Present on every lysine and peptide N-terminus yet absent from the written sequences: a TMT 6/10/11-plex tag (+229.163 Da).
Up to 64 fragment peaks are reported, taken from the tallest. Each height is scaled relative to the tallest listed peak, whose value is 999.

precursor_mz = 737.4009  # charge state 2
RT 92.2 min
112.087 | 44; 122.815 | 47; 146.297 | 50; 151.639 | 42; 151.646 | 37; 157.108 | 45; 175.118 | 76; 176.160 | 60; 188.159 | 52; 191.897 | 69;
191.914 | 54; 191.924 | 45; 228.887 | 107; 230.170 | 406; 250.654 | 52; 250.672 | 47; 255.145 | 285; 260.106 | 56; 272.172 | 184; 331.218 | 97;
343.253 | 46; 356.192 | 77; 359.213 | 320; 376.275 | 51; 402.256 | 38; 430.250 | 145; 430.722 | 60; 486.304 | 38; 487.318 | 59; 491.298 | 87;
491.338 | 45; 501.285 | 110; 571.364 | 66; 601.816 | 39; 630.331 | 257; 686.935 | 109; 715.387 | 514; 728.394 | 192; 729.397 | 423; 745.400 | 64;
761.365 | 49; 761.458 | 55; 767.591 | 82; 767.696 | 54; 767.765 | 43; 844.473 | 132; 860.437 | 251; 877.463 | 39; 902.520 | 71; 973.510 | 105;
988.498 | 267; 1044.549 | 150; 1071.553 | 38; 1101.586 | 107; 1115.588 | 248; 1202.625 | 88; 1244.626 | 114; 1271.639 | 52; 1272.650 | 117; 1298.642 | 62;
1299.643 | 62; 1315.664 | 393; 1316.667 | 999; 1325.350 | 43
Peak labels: 112.087 -> imm. R-NH3 | 157.108 -> y1-H2O | 175.118 -> y1 | 230.170 -> whole tag | 255.145 -> y2-NH3 | 260.106 -> internal MQ | 272.172 -> y2 | 331.218 -> a1 | 356.192 -> y3-NH3 | 359.213 -> b1 | 402.256 -> a2 | 430.250 -> b2 | 486.304 -> y4 | 501.285 -> b3 | 630.331 -> b4 | 728.394 -> precursor-H2O 2+ | 729.397 -> b5 | 745.400 -> y6 | 844.473 -> y7 | 860.437 -> b6 | 973.510 -> y8 | 988.498 -> b7 | 1044.549 -> y9 | 1101.586 -> b8 | 1115.588 -> y10 | 1202.625 -> b9
Peptide call: EAAEVMQLTPR
Conf.: secure
Molecular formula: C60[13C]4H109N16[15N]O20S
Share of listed intensity explained: 51%
Backbone bonds with an ion: 10 of 10
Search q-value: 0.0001
Order not fixed by the main ion series: none

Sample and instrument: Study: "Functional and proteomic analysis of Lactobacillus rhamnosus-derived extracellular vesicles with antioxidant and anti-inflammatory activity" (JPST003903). Sampled organism(s): Lacticaseibacillus rhamnosus. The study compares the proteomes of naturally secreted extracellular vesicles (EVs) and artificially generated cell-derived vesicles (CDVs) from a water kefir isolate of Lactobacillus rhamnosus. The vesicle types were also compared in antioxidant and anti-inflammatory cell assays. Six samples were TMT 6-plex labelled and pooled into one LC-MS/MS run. Digestion was done with trypsin. Fragmentation: HCD.